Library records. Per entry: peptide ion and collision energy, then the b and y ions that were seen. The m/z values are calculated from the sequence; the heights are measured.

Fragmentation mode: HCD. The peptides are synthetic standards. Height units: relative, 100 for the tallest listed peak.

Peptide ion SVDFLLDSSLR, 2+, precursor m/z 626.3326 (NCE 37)
1065.557,77 y9
950.531,44 y8
803.462,61 y7
690.378,100 y6
577.294,55 y5
562.287,1 b5
462.267,91 y4
449.203,7 b4
375.235,7 y3
302.135,75 b3
289.151,3 y5²⁺
288.203,5 y2
187.108,49 b2
175.119,24 y1

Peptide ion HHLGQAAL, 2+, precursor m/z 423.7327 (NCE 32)
715.363,18 b7
644.326,56 b6
573.289,68 b5
445.231,17 b4
388.209,10 b3
358.185,3 b7²⁺
322.667,41 b6²⁺
287.148,100 b5²⁺
275.125,42 b2
274.176,1 y3
223.119,3 b4²⁺
203.139,25 y2
132.102,46 y1

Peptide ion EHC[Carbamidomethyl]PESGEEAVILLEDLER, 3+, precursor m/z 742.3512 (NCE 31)
1338.563,10 b12
1225.479,42 b11
1126.411,49 b10
1099.636,8 y9
1055.373,15 b9
1000.567,64 y8
926.331,15 b8
887.483,90 y7
774.399,100 y6
661.315,71 y5
613.243,25 b11²⁺
563.709,54 b10²⁺
532.273,28 y4
528.190,22 b9²⁺
417.246,20 y3
304.162,15 y2
267.109,14 b2
175.119,64 y1

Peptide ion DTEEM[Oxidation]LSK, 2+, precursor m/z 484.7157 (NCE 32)
853.397,3 y7
752.349,100 y6
623.307,70 y5
622.202,3 b5
494.264,23 y4
475.167,3 b4
427.202,7 y7²⁺
347.229,22 y3
346.124,3 b3
312.157,1 y5²⁺
247.636,1 y4²⁺
234.145,50 y2
217.082,43 b2
147.113,21 y1

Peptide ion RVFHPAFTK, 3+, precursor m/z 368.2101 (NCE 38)
708.394,2 b6
563.319,3 y5
540.304,100 b4
466.266,14 y4
403.245,52 b3
395.229,11 y3
354.701,5 b6²⁺
319.182,6 b5²⁺
282.163,2 y5²⁺
270.656,15 b4²⁺
256.177,19 b2
248.160,29 y2
147.113,25 y1

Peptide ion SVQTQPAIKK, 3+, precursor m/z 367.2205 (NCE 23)
785.488,8 y7
684.440,10 y6
556.382,100 y5
544.273,3 b5
506.811,6 y9²⁺
459.329,6 y4
457.277,66 y8²⁺
416.214,6 b4
393.248,18 y7²⁺
388.292,7 y3
342.724,1 y6²⁺
315.166,8 b3
278.694,17 y5²⁺
275.208,15 y2
187.108,47 b2
147.113,16 y1